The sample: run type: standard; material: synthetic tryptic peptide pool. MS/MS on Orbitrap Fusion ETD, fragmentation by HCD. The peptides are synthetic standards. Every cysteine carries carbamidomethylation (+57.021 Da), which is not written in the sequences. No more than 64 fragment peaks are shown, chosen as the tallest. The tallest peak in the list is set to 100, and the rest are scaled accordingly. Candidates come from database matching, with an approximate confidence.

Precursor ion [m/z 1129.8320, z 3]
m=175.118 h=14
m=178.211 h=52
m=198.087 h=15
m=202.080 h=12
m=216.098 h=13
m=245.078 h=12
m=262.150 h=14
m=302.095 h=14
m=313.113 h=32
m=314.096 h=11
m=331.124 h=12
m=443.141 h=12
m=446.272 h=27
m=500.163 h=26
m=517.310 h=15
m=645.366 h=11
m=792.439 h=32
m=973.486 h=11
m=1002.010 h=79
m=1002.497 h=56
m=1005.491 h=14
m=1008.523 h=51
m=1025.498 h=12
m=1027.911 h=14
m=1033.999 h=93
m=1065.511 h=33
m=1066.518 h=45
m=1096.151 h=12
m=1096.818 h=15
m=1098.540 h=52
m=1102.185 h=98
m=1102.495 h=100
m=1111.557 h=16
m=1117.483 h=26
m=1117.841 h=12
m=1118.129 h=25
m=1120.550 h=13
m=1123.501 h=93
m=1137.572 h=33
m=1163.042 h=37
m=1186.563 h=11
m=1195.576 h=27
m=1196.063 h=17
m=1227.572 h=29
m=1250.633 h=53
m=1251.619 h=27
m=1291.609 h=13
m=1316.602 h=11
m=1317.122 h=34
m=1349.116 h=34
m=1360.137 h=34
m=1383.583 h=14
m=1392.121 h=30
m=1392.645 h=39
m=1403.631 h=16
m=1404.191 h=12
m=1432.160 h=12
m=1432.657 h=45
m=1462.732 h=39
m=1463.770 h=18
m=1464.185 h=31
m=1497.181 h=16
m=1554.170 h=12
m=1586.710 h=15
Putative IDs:
1. QSDEGSSNQEEEGPRM(ox)FPDLESEFQAAISR selected as M+1	0.40
Neutral mass: 3386.474 Da (M+1 peak)
Annotation: 1033.999 y(18) 2+, 1123.501 precursor-H2O 3+, 1002.010 y(18)-CH4SO 2+, 1002.497 y(18)-CH4SO 2+ 13C, 1250.633 y(11), 1098.540 y(19) 2+, 1008.523 y(9), 1066.518 y(19)-CH4SO 2+, 1432.657 y(26)-CH4SO 2+ 13C, 1392.645 y(24) 2+ 13C, 1462.732 y(13), 1163.042 y(20) 2+, 1360.137 y(24)-CH4SO 2+, 1137.572 y(10), 313.113 b(3)-H2O, 792.439 y(7), 1464.185 y(26) 2+, 1392.121 y(24) 2+, 1227.572 y(21) 2+, 1195.576 y(21)-CH4SO 2+, 1251.619 y(11) 13C, 446.272 y(4), 500.163 b(5)-NH3, 1196.063 y(21)-CH4SO 2+ 13C, 517.310 y(5), 198.087 b(2)-H2O, 302.095 int. DEG, 1005.491 y(17) 2+, 175.118 y(1), 262.150 y(2), 1291.609 y(22) 2+, 1120.550 y(10)-NH3, 216.098 b(2), 1432.160 y(26)-CH4SO 2+, 245.078 int. DE, 1554.170 b(28)-H2O 2+, 1025.498 y(18)-NH3 2+, 443.141 b(4)-NH3, 202.080 int. SN, 331.124 b(3), 314.096 b(3)-NH3, 973.486 y(17)-CH4SO 2+, 645.366 y(6)